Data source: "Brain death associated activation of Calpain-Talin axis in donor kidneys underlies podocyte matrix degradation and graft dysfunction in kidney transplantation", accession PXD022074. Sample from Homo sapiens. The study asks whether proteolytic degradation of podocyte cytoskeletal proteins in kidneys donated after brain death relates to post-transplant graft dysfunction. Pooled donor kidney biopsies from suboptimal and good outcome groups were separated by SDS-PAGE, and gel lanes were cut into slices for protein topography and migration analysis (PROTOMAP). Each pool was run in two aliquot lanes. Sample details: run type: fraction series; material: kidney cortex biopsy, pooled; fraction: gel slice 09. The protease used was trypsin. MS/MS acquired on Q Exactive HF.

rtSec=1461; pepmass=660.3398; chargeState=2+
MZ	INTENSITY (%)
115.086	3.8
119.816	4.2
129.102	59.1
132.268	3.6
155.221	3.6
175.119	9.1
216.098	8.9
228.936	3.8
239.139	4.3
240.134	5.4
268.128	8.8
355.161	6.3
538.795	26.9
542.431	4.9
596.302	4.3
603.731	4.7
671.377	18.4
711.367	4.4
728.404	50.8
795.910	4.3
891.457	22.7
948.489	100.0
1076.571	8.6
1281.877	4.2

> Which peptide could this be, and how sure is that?
NEKGYGPATQVR (prob. 0.99)

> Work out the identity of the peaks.
948.489: y9 | 728.404: y7 | 538.795: y10^2+ | 891.457: y8 | 671.377: y6 | 175.119: y1 | 216.098: a2 | 1076.571: y10 | 355.161: b3-NH3

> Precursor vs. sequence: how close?
m/z (calc) = 660.3388; error = +1.6 ppm.

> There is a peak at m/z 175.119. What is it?
m/z: 175.119 | Ion: y1 | Description: the last residue (R), charge 1+